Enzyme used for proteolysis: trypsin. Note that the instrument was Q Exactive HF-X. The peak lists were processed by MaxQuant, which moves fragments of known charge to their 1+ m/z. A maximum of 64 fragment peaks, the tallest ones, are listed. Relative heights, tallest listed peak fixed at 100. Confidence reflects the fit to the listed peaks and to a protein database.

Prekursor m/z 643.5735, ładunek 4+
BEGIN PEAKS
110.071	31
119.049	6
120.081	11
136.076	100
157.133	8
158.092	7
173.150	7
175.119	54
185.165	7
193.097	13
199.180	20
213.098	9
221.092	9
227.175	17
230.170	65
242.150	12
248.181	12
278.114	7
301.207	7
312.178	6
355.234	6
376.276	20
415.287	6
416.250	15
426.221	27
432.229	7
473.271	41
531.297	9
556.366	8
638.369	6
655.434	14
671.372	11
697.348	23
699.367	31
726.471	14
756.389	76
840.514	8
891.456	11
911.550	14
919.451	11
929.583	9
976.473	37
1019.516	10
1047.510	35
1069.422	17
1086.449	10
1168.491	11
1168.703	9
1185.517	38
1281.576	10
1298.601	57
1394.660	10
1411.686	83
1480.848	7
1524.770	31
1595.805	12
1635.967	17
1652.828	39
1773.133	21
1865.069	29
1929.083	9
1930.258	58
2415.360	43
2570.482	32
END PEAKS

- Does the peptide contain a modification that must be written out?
  Modified: yes (a TMT 6/10/11-plex tag on the N-terminus and carbamidomethylation on C14).

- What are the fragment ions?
  - y(1), 175.119
- y(2), 312.178
- y(3), 426.221
- y(5), 697.348
- y(8), 1086.449
- y(9), 1185.517
- y(10), 1298.601
- y(11), 1411.686
- y(12), 1524.770
- y(13), 1595.805
- y(14), 1652.828
- b(1), 416.250
- b(2), 473.271
- b(4), 699.367
- b(5), 756.389
- b(6), 919.451
- b(7), 976.473
- b(8), 1047.510
- y(1)-NH3, 158.092
- y(8)-NH3, 1069.422
- y(9)-NH3, 1168.491
- y(10)-NH3, 1281.576
- y(11)-NH3, 1394.660
- a(4), 671.372
- a(6), 891.456
- a(8), 1019.516
- GY-CO internal, 193.097
- IL-CO internal, 199.180
- GY internal, 221.092
- IL internal, 227.175
- GAI internal, 242.150
- GYG internal, 278.114
- GAIL internal, 355.234
- Imm-H, 110.071
- Imm-Y, 136.076
- intact tag, 230.170

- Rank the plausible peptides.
  [TMT6plex]-WGPEGYGAILLVNC[Carbamidomethyl]DRDNHR
How sure: high
Next best: nothing close

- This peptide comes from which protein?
  Protein-arginine deiminase type-1 (PADI1, Q9ULC6), residues 141 to 160.

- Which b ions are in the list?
  b1, b2, b4, b5, b6, b7 and b8.

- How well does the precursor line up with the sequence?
  The mass error is -0.1 ppm, as the calculated m/z is 643.5736.

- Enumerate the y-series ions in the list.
  y1, y2, y3, y5, y8, y9, y10, y11, y12, y13 and y14.